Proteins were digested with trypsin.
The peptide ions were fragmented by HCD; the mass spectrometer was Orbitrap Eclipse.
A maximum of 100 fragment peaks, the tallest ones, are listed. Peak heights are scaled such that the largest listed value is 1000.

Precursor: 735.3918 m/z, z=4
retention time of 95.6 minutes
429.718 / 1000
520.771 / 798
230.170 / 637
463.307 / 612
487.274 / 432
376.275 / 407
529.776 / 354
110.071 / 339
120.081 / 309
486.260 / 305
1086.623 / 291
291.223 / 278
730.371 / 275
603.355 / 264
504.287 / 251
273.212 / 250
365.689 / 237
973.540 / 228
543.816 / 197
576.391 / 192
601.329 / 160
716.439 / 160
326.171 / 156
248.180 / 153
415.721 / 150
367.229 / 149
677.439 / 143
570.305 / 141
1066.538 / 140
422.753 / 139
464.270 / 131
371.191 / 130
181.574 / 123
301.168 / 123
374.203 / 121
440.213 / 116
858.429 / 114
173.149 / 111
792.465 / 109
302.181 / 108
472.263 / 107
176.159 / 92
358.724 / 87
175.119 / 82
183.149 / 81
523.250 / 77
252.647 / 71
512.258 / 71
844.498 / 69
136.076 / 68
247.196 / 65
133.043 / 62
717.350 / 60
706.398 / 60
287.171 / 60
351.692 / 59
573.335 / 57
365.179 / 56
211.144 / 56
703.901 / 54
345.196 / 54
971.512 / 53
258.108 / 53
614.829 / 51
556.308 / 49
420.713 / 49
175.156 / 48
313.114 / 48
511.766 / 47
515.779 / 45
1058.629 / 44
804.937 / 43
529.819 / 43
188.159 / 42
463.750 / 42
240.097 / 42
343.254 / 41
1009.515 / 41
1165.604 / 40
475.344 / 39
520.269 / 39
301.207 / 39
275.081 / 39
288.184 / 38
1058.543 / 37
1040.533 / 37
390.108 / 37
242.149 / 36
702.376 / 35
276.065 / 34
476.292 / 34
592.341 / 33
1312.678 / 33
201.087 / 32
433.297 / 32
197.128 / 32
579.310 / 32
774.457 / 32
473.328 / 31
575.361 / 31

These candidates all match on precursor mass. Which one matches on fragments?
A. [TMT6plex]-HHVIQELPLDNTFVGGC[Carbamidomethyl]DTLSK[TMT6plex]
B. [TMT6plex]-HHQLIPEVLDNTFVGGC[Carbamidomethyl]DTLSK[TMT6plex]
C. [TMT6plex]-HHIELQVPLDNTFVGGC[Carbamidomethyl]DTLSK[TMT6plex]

A, namely [TMT6plex]-HHVIQELPLDNTFVGGC[Carbamidomethyl]DTLSK[TMT6plex]. Matched b and y ion counts: 24 for A, 14 for B and 18 for C.

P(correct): 99%
Matched peaks:
110.071,immonium H
120.081,immonium F
133.043,immonium C(cam)
230.170,cleaved tag
252.647,b2++
275.081,int. GGC[Carbamidomethyl]
302.181,b3++
326.171,int. PLD
358.724,b4++
367.229,b1
371.191,int. IQE
376.275,y1
390.108,int. GGC[Carbamidomethyl]D
422.753,b5++
440.213,int. PLDN
463.307,y2
476.292,a2
487.274,b6++
504.287,b2
543.816,b7++
575.361,a3
576.391,y3
592.341,b8++
603.355,b3
677.439,y4
706.398,b10++
716.439,b4
774.457,y5-H2O
792.465,y5
804.937,b12-H2O++
844.498,b5
973.540,b6
1009.515,y7
1058.629,a7
1066.538,y8
1086.623,b7
1165.604,y9
1312.678,y10